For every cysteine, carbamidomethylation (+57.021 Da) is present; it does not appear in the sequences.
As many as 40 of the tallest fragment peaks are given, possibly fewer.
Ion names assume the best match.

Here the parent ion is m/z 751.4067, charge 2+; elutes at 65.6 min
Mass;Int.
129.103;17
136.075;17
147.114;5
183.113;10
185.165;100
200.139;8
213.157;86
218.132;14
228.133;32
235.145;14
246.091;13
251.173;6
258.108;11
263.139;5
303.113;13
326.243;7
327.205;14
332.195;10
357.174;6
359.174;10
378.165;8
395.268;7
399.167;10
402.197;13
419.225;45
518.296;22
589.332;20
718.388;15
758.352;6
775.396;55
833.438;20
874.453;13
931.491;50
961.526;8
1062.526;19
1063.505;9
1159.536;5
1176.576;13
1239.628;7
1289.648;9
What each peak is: {"129.103": "y1-H2O", "147.114": "y1", "185.165": "a2", "200.139": "y2-H2O", "213.157": "b2", "228.133": "int(LN)", "246.091": "int(NM)", "258.108": "int(GEA)", "303.113": "int(NMG)", "326.243": "b3", "327.205": "int(VLN)", "332.195": "y3", "359.174": "int(LNM)", "402.197": "y4-NH3", "419.225": "y4", "518.296": "y5", "589.332": "y6", "775.396": "y8", "874.453": "y9", "931.491": "y10", "1062.526": "y11", "1159.536": "y12-NH3", "1176.576": "y12", "1289.648": "y13"}
Assignment: IVLNMGVGEAVSNAK [confident, 99%]
PTMs: none
Cleavages seen: 11 of 14
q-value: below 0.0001
From protein: Large ribosomal subunit protein uL5 (rplE, Q04MM4)
Protein's organism: Streptococcus pneumoniae
Neutral mass: 1500.799 Da

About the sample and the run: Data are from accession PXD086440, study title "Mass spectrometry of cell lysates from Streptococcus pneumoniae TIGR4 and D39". The study covers Streptococcus pneumoniae TIGR4 and Streptococcus pneumoniae D39. Experimental condition: strain: TIGR4; genotype: wild type; material: cell lysate; extract: size-exclusion fractions 4-5, >10 kDa, SDS-PAGE band. Digestion enzyme: trypsin. The instrument in this experiment was Q Exactive HF.